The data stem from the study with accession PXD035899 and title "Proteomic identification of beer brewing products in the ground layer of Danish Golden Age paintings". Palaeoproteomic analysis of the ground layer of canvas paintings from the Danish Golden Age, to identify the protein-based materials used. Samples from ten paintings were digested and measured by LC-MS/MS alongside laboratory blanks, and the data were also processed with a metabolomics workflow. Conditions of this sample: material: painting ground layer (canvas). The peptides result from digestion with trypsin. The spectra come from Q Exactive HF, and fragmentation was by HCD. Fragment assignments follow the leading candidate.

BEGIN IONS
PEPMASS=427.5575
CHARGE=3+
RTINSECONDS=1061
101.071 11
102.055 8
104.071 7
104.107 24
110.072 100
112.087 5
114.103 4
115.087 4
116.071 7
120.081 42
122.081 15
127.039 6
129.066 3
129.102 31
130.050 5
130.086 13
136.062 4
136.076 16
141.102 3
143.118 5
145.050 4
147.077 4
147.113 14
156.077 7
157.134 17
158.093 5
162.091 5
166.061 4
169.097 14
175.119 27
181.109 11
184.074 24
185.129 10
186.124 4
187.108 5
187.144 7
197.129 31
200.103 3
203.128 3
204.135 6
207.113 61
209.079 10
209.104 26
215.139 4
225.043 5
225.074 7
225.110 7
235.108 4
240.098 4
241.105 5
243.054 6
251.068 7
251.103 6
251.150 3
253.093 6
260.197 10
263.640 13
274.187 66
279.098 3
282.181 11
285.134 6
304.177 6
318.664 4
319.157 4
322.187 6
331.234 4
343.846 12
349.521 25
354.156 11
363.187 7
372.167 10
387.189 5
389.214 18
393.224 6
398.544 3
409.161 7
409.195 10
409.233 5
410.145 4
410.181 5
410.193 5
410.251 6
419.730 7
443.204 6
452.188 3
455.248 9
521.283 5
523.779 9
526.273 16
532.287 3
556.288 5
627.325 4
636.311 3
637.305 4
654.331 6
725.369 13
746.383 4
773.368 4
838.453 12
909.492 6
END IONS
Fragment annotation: 175.12 = y1 +R; 274.19 = y2 +V; 389.21 = y3 +D; 526.27 = y4 +H; 263.64 = y4^2; 654.33 = y5 +Q; 725.37 = y6 +A; 363.19 = y6^2; 838.45 = y7 +L; 419.73 = y7^2; 909.49 = y8 +A; 455.25 = y8^2; 523.78 = y9^2 +H; 349.52 = y9^3; 398.54 = y10^3 +F; 235.11 = b2 +SF; 372.17 = b3 +H; 443.20 = b4 +A; 556.29 = b5 +L; 627.33 = b6 +A; 158.09 = y1-NH3; 637.31 = y5-NH3; 318.66 = y5-H2O^2; 319.16 = y5-NH3^2; 354.16 = b3-H2O; 207.11 = a2; 157.13 = internal AL-CO; 181.11 = internal HA-CO; 185.13 = internal AL; 200.10 = internal AQ; 209.10 = internal HA; 253.09 = internal HD; 285.13 = internal FH; 322.19 = internal HAL; 393.22 = internal HALA; 452.19 = internal AQHD; 101.07 = imm. Q; 110.07 = imm. H; 112.09 = imm. R-NH3; 120.08 = imm. F
Top hit: SFHALAQHDVR (almost certain)
Mods: none | Molecular formula: C56H85N19O16 | Monoisotopic mass: 1279.6422 Da | Precursor mass error: +6.6 ppm | Matched intensity: 57% | Cleavages seen: 10 of 10 | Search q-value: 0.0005 | Precursor neutral mass: 1279.651 Da